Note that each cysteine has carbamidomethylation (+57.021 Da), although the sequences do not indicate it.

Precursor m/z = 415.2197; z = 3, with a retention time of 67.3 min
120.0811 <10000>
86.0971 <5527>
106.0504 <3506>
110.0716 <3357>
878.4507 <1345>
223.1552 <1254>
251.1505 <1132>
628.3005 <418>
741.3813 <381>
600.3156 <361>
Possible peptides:
  HLGDRLGELFS (probable)
Molecular formula: C55H86N16O17; Monoisotopic mass: 1242.6357 Da; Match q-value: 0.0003; Source protein: UDP-N-acetylmuramoyl-tripeptide--D-alanyl-D-alanine ligase (murF, A0AAJ5VDN2); Measured neutral mass: 1242.637 Da; Order not shown by the fragments: H1-L2, G3-E8, L9-F10
Assignments:
120.0811 → F immonium
86.0971 → L/I immonium
106.0504 → y1
110.0716 → H immonium
878.4507 → b8
223.1552 → a2
251.1505 → b2

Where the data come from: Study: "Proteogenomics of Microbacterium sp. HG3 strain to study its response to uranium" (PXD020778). Organism: Microbacterium sp. Protease: trypsin. Mass spectrometer used: Q Exactive HF.